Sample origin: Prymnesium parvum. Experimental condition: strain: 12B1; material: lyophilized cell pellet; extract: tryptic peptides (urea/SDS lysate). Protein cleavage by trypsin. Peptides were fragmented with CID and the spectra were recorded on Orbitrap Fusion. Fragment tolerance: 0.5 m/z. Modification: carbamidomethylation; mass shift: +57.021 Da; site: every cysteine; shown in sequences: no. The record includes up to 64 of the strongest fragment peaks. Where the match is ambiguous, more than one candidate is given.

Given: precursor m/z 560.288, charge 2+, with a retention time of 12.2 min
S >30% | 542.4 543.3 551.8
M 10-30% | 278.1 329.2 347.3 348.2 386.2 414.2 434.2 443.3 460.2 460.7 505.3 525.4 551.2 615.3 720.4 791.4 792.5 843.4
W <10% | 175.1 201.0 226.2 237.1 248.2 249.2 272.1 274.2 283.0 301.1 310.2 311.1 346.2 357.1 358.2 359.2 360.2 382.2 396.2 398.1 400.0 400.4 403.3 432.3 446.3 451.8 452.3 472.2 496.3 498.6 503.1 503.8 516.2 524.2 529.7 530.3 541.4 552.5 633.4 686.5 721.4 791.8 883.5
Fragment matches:
| m/z | ion |
|---|---|
| 175.1 | y1 +R |
| 347.3 | y3 +TA |
| 434.2 | y4 +S |
| 505.3 | y5 +A |
| 633.4 | y6 +Q |
| 720.4 | y7 +S |
| 791.4 | y8 +A |
| 396.2 | y8++ |
| 460.2 | y9++ +Q |
| 503.8 | y10++ +S |
| 201.0 | b2 +LS |
| 329.2 | b3 +Q |
| 400.4 | b4 +A |
| 615.3 | b6 +SQ |
| 311.1 | b3-H2O |
| 382.2 | b4-H2O |
| 301.1 | a3 |
| 551.8 | precursor-H2O++ |
| 721.4 | y7 isotope |
Candidates: {"LSQASQASTAR": "firm"}
Backbone bonds with an ion: 9 of 10; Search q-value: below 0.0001; Species: Prymnesium parvum; Precursor neutral mass: 1118.561 Da